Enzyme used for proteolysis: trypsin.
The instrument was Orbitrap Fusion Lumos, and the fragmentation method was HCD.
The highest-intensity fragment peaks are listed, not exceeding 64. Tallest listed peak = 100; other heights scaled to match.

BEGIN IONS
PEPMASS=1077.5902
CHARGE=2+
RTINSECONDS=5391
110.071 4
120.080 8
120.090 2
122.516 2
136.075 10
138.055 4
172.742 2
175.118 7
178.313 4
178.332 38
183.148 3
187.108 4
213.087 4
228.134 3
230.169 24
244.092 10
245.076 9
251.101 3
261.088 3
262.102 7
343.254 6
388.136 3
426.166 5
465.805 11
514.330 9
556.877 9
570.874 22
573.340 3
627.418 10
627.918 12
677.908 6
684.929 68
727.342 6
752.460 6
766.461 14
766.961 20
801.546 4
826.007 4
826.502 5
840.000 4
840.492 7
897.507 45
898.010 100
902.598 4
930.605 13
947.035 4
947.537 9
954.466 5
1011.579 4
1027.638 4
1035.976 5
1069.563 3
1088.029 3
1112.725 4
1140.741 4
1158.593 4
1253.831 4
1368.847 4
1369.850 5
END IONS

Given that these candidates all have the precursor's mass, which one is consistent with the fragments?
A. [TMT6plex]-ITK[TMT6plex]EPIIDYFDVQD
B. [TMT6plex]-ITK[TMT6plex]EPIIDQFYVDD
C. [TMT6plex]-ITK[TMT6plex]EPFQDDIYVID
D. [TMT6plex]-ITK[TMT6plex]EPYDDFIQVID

A, that is, [TMT6plex]-ITK[TMT6plex]EPIIDYFDVQD.

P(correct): 99%
Annotated peaks: 684.929 (b8^2) | 897.507 (b11^2) | 230.169 (intact tag) | 766.961 (b9^2 iso1) | 766.461 (b9^2) | 930.605 (b4) | 627.918 (b7^2 iso1) | 136.075 (Imm-Y) | 627.418 (b7^2) | 244.092 (y2-18) | 245.076 (y2-17) | 120.080 (Imm-F) | 262.102 (y2) | 343.254 (b1) | 426.166 (int. DYF) | 1369.850 (b8 iso1) | 840.000 (b10^2) | 1140.741 (b6) | 947.035 (b12^2) | 1253.831 (b7) | 1368.847 (b8) | 801.546 (b3) | 1027.638 (b5)